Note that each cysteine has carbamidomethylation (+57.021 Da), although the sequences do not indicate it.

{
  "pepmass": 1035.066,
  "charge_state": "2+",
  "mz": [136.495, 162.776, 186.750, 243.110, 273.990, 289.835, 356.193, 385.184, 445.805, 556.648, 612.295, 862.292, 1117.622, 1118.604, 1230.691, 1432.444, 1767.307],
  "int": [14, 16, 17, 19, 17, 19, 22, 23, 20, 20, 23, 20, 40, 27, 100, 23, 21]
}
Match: LNQAAQNVIATNEEITVLK (about even)
Measured neutral mass: 2068.117 Da
Matched peaks: {"1117.622": "y10", "1230.691": "y11", "356.193": "b3", "385.184": "int(NQAA)"}

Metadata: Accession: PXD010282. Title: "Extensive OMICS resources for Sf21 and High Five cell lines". Species listed for the study: Spodoptera frugiperda and Trichoplusia ni. Conditions of this sample: strain: High Five; material: cells; extract: tryptic peptides, high pH reversed-phase prefractionated; method: MaxQuant Andromeda peak list, HCD FTMS. Protease for the digest: trypsin. Fragment peaks have been charge-reduced to 1+ wherever their charge could be determined.